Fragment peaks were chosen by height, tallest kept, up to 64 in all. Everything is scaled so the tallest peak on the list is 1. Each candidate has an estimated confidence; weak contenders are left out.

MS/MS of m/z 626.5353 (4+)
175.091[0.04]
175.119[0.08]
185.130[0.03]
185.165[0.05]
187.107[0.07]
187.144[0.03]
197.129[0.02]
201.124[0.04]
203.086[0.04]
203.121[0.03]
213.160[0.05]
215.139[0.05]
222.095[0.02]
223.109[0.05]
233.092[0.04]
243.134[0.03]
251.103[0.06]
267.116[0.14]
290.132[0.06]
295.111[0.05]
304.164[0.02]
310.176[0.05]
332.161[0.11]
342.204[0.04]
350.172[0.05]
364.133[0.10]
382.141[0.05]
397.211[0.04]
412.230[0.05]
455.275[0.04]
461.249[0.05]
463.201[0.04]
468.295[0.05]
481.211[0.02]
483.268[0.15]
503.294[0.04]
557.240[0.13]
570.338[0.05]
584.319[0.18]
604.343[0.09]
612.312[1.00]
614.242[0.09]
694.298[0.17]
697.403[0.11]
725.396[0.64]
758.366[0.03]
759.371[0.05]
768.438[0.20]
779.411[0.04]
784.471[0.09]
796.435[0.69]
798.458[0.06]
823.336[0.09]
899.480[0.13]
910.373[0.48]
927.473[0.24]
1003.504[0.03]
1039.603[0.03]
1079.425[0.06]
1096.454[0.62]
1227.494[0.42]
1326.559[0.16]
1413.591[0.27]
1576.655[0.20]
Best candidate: RPTGAELAMYSVMWSEHC[Carbamidomethyl]SYK (confident)
Modified residues: carbamidomethylation on C18; Intensity explained: 86%; Bond coverage: 16 of 20; From protein: Phosphoribosylformylglycinamidine synthase subunit PurL (purL, A0ABY3Z3V4); Residues: 39-59; Organism: Streptomyces rimosus; Measured neutral mass: 2502.112 Da; Residues whose order the peaks leave open: R1-G4, Y20-K21
Assignments: [(175.091, "internal AM-CO"), (185.130, "internal LA"), (187.107, "internal SV"), (203.086, "internal AM"), (215.139, "internal EL-CO"), (223.109, "internal YS-CO"), (233.092, "internal YS-H2O"), (243.134, "internal EL"), (251.103, "internal YS"), (267.116, "internal MY-CO"), (295.111, "internal MY"), (310.176, "y2"), (332.161, "internal YSV-H2O"), (350.172, "internal YSV"), (364.133, "internal MYS-H2O"), (382.141, "internal MYS"), (397.211, "y3"), (412.230, "b4"), (455.275, "a5"), (481.211, "internal MYSV"), (483.268, "b5"), (557.240, "y4"), (584.319, "a6"), (612.312, "b6"), (694.298, "y5"), (697.403, "a7"), (725.396, "b7"), (768.438, "a8"), (779.411, "b8-NH3"), (796.435, "b8"), (823.336, "y6"), (899.480, "a9"), (910.373, "y7"), (927.473, "b9"), (1079.425, "y8-NH3"), (1096.454, "y8"), (1227.494, "y9"), (1326.559, "y10"), (1413.591, "y11"), (1576.655, "y12")]

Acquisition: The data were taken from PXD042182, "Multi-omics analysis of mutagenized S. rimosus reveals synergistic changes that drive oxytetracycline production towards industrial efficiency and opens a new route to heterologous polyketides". organism=Streptomyces rimosus subsp. rimosus. Sample conditions: material: cells. Peptides were generated by digestion with trypsin. Acquisition was done on Q Exactive HF. The software merged each recognised isotope cluster into one peak at charge 1.